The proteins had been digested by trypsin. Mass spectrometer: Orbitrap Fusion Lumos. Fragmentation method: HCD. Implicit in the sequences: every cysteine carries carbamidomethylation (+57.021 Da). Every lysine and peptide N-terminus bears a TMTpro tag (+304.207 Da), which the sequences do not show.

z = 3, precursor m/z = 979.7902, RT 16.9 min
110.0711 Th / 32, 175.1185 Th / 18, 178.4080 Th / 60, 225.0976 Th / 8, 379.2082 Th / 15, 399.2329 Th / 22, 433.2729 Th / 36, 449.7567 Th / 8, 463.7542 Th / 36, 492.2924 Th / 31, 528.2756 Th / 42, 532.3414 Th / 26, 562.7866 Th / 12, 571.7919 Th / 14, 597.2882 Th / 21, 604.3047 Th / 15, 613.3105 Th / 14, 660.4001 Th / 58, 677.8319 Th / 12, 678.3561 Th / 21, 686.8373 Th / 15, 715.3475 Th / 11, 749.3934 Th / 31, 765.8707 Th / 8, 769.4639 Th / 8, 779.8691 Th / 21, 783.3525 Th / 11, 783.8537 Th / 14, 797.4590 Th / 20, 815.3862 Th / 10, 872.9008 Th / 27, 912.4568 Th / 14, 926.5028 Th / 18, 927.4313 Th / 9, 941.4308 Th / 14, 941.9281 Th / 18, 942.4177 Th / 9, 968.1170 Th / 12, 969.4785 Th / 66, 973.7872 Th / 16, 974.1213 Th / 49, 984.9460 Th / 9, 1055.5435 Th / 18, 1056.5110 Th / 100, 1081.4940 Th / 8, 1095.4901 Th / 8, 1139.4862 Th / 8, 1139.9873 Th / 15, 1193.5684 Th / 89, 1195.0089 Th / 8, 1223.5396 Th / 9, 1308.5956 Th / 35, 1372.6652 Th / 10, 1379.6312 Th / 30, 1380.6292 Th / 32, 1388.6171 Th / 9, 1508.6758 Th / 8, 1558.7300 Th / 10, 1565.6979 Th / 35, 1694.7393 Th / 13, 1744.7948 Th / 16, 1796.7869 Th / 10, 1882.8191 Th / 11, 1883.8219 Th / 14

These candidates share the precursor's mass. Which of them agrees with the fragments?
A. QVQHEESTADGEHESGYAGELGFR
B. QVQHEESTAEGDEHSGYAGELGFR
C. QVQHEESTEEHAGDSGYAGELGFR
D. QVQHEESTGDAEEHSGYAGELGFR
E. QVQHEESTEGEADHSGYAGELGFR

E, QVQHEESTEGEADHSGYAGELGFR.

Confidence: confident, 99%
Peak identities:
m/z 1056.51: y10+
m/z 1193.57: y11+
m/z 969.48: y9+
m/z 660.40: b3+
m/z 974.12: prec-NH3+++
m/z 528.28: b6++
m/z 463.75: b5++
m/z 433.27: b1+
m/z 1565.70: y15+
m/z 1308.60: y12+
m/z 110.07: immonium H
m/z 1380.63: y13+ iso1
m/z 492.29: y4+
m/z 749.39: y7+
m/z 1379.63: y13+
m/z 872.90: b13++
m/z 532.34: b2+
m/z 399.23: b4++
m/z 779.87: b11++
m/z 678.36: y6+
m/z 597.29: y11++
m/z 797.46: b4+
m/z 941.93: b14++ iso1
m/z 175.12: y1+
m/z 926.50: b5+
m/z 1055.54: b6+
m/z 1744.79: b13+
m/z 973.79: prec-H2O+++
m/z 379.21: y3+
m/z 604.30: y5-NH3+
m/z 1139.99: y21++ iso1
m/z 686.84: b9++
m/z 571.79: b7++
m/z 941.43: b14++
m/z 1883.82: y18+ iso1
m/z 613.31: b8-H2O++
m/z 912.46: y8+
m/z 783.85: y15++ iso1
m/z 1694.74: y16+
m/z 677.83: b9-H2O++
m/z 562.79: b7-H2O++
m/z 783.35: y15++
m/z 1882.82: y18+
m/z 715.35: b10++
m/z 815.39: b12++
m/z 1558.73: b11+
m/z 1372.67: b9+
m/z 1223.54: b20++
m/z 984.95: b15++
m/z 1139.49: y21++
m/z 1508.68: y14+
m/z 769.46: a4+
m/z 225.10: internal HS
m/z 1195.01: y22-NH3++